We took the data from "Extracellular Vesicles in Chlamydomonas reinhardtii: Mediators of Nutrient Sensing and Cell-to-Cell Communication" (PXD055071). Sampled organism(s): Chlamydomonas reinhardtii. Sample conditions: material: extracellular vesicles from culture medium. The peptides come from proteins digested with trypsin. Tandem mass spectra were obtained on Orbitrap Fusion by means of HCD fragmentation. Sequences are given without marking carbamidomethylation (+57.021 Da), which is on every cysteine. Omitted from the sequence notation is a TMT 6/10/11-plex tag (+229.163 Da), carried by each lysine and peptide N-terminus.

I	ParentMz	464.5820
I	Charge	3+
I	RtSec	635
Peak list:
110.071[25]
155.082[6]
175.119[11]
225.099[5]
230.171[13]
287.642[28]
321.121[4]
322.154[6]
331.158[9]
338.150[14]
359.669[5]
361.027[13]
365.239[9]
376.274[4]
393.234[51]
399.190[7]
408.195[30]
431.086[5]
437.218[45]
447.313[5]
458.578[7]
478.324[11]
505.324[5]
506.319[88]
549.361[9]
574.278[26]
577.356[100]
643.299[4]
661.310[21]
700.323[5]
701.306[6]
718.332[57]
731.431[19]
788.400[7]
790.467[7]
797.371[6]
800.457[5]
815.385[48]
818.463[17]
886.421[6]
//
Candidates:
1. YLAPGSHVM(+31.99)R (90%)
PTMs: dioxidation on M9
Chemical formula: C58[13C]4H99N16[15N]O17S
Theoretical neutral mass: 1390.7230 Da
Precursor mass error: +0.8 ppm
Matched intensity: 95%
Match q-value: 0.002
Source protein: Hydroxyproline-rich cell wall protein (CHLRE_16g693600v5, A0A2K3CSD7)
Precursor neutral mass: 1390.724 Da
Explained peaks:
110.071  imm. H
155.082  int(PG)
175.119  y1+
225.099  int(SH)
230.171  cleaved tag
287.642  y4++
321.121  y2-NH3+
322.154  y5-H2O++
331.158  y5++
338.150  y2+
359.669  y6++
365.239  a1+
393.234  b1+
399.190  y7-H2O++
408.195  y7++
437.218  y3+
458.578  precursor-H2O+++
478.324  a2+
506.319  b2+
549.361  a3+
574.278  y4+
577.356  b3+
643.299  y5-H2O+
661.310  y5+
700.323  y6-H2O+
701.306  y6-NH3+
718.332  y6+
731.431  b5+
790.467  a6+
797.371  y7-H2O+
800.457  b6-H2O+
815.385  y7+
818.463  b6+
886.421  y8+